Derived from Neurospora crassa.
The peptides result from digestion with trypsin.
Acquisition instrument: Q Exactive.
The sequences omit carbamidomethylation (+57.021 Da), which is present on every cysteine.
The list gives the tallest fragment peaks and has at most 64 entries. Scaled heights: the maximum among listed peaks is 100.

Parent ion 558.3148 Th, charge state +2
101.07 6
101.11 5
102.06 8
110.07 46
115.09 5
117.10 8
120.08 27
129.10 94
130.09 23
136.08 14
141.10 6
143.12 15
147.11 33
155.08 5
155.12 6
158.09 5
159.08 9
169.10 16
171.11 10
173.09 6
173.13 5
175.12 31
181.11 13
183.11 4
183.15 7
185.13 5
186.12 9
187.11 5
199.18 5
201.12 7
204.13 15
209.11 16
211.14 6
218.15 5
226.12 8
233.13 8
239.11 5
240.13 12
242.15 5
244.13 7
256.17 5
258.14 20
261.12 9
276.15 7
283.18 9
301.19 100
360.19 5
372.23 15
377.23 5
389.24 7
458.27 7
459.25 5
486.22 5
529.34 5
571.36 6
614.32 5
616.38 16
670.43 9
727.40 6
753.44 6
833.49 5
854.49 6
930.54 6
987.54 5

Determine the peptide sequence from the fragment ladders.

From precursor m/z 558.3148 and charge 2+, the neutral mass comes to 1114.615 Da.

With water plus a proton (19.018) as the starting point, the y ladder from the C-terminus reads:
y1 147.11: +128.09 = K
y2 276.15: +129.04 = E
y3 389.24: +113.09 = L/I
y(n) 987.54: +598.30 = a gap of unknown composition
Step from the last y ion to MH+: 128.08 = K

The b ions, taken from the N-terminus, build up from a proton (1.007):
b2 244.13: +243.12 = perhaps D + K, or R + S (order unknown)
b(n) 614.32: +370.19 = a gap of unknown composition
b(n) 727.40: +113.08 = L/I
Final b -> MH+ less water: 370.21 = a gap of unknown composition

The complement of y 987.54 lies 115.04 from b 244.13: D

These singly charged ions give only part of the sequence: KD(370.19 Da)LLEK. L = Leu or Ile.

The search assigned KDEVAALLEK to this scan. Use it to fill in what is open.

370.19: EVAA, 370.185 by calculation
Calculated mass 1114.623 Da; observed 1114.615 Da.

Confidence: fairly high
Matched peaks: {"129.10": "y1-H2O", "147.11": "y1", "130.09": "y1-NH3", "258.14": "y2-H2O", "102.06": "immonium E", "226.12": "b2-H2O", "389.24": "y3", "244.13": "b2", "276.15": "y2", "854.49": "y8-H2O", "727.40": "b7", "614.32": "b6", "987.54": "y9", "101.11": "a1"}